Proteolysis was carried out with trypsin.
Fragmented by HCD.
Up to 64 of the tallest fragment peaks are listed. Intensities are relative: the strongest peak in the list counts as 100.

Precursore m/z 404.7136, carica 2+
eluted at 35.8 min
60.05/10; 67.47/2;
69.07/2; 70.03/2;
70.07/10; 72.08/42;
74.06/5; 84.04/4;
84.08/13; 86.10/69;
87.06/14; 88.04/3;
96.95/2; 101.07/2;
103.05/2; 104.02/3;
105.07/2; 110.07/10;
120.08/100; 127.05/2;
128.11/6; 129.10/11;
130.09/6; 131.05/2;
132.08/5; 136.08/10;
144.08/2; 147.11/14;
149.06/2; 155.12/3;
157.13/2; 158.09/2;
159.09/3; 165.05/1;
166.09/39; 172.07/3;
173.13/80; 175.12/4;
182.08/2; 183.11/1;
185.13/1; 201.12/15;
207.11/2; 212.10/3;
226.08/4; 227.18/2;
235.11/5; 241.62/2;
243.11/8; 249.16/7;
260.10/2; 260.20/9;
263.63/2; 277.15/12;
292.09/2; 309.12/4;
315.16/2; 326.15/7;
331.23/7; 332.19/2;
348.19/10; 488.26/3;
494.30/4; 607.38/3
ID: none found
Observed mass: 807.413 Da